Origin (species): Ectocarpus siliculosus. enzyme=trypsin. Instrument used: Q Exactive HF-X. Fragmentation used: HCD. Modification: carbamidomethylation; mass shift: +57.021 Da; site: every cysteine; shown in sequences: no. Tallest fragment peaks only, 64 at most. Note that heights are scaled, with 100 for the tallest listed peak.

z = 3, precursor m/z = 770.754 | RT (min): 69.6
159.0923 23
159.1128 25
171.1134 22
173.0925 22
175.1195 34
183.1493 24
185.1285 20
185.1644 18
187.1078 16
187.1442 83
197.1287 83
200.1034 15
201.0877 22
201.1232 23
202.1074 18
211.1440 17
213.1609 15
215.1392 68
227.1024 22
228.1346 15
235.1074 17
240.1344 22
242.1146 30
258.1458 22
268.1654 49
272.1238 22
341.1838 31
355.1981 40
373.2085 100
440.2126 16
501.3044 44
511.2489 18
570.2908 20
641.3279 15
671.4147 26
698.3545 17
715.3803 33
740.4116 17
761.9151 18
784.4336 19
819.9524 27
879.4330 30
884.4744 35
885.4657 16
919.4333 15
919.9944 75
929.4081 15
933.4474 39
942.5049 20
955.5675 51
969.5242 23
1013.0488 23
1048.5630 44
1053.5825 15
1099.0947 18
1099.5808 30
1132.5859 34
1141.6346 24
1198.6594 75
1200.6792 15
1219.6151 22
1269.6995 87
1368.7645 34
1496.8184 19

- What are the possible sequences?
  #1 ITASVAEAAQVAGWGVQGIKPEK	99%

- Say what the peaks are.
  {"373.2085": "b4", "1269.6995": "y12", "197.1287": "b2-18", "187.1442": "a2", "1198.6594": "y11", "919.9944": "y18^2", "215.1392": "b2", "955.5675": "y9", "268.1654": "b3-18", "1048.5630": "y21^2", "501.3044": "y4", "355.1981": "b4-18", "884.4744": "y17^2", "1368.7645": "y13", "819.9524": "y16^2", "671.4147": "y6", "1141.6346": "y10", "159.0923": "immonium W", "1013.0488": "y20^2", "969.5242": "b20^2", "227.1024": "int PE", "173.0925": "int TA", "201.0877": "int AE", "272.1238": "int AEA", "258.1458": "y2-18", "171.1134": "int VA", "784.4336": "y15^2", "1496.8184": "y14", "1099.0947": "y22^2", "187.1078": "y3^2", "228.1346": "int QV", "200.1034": "int AQ"}

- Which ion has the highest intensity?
  That peak, m/z 373.2085, is b4: the first 4 residues (ITAS), charge 1+.